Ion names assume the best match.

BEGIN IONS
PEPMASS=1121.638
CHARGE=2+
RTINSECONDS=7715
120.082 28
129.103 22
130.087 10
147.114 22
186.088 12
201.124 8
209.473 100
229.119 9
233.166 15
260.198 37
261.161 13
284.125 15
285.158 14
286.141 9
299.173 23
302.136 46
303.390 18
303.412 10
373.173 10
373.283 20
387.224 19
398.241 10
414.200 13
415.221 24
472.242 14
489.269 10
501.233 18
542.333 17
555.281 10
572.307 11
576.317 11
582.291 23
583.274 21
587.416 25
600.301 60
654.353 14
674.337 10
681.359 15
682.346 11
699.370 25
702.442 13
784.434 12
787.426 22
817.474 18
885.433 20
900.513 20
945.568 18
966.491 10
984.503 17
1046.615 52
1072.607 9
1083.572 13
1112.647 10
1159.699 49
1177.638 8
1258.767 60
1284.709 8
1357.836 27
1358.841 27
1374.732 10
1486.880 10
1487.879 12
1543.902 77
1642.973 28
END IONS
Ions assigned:
y1-18 129.103
y1-17 130.087
y1 147.114
internal GQ 186.088
internal DL-28 201.124
internal DL 229.119
y2 260.198
b3-18 284.125
internal GQV 285.158
internal DLG 286.141
internal LGQ 299.173
b3 302.136
internal SDLG 373.173
y3 373.283
a4 387.224
internal LGQV 398.241
internal DLGQ 414.200
b4 415.221
b5 472.242
a6 572.307
b6-18 582.291
b6-17 583.274
y5 587.416
b6 600.301
b7-18 681.359
b7-17 682.346
b7 699.370
y6 702.442
y7 817.474
b9 885.433
y8 945.568
b10-18 966.491
b10 984.503
y9 1046.615
b11 1083.572
y10 1159.699
y11 1258.767
y12 1357.836
y12 13C 1358.841
y13 1486.880
y13 13C 1487.879
y14 1543.902
y15 1642.973
Putative IDs:
1) VSDLGQVGEVVITKDDTLLLK, 0.99
Molecular formula: C99H172N24O34; Intensity explained: 72%; Cleavages seen: 17 of 20; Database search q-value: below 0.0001; Precursor neutral mass: 2241.261 Da

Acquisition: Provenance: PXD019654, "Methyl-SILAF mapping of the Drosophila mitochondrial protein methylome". The sample comes from Drosophila melanogaster. Peptides were generated by digestion with trypsin. Frag. method: HCD.